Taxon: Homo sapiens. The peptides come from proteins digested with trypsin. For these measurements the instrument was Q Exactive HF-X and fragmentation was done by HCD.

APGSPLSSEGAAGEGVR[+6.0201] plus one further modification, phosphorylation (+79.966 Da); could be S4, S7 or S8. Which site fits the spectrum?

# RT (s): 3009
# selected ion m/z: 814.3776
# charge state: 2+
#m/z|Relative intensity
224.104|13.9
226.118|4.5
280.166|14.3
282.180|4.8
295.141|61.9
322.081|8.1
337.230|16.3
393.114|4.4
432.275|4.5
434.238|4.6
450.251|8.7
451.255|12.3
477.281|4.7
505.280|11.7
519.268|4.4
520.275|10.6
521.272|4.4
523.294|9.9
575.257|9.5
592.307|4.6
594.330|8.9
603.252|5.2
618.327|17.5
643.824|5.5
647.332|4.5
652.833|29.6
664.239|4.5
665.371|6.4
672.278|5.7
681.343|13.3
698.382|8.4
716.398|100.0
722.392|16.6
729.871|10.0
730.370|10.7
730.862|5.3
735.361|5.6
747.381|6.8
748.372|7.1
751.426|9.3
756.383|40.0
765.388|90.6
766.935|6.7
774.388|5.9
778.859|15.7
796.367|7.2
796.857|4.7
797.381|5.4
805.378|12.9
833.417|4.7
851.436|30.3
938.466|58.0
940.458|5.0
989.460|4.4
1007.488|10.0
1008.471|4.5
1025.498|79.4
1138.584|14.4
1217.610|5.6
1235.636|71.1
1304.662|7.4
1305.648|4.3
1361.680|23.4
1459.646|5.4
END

S4 accounts for y13^2 at 618.327, y11 at 1025.498 and y13 at 1235.636, which S7 cannot do. The modification must be on S4, not on S8, to fit y10 at 938.466, y11 at 1025.498 and y13 at 1235.636. The modification resides on S4; written in full, APGS[+79.9663]PLSSEGAAGEGVR[+6.0201].

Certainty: 99%
Assigned peaks:
765.39 → precursor-H3PO4^2
1025.50 → y11
1235.64 → y13
295.14 → b4-H3PO4
938.47 → y10
851.44 → y9
652.83 → y14-H3PO4^2
1361.68 → y15-H3PO4
618.33 → y13^2
722.39 → y8
337.23 → y3
778.86 → y16^2
1138.58 → y12
681.34 → y15-H3PO4^2
805.38 → precursor-H2O^2
505.28 → b6-H3PO4
730.37 → y16-H3PO4^2 isotope
1007.49 → b12-H3PO4
729.87 → y16-H3PO4^2
523.29 → y5
575.26 → a6
594.33 → y6
322.08 → internal-PGS[+79.9663]
1304.66 → y14-H3PO4
665.37 → y7
672.28 → b7-H2O
1217.61 → y13-H2O
1459.65 → y15
603.25 → b6
833.42 → y9-H2O
592.31 → b7-H3PO4
1008.47 → y11-NH3
226.12 → b3
393.11 → b4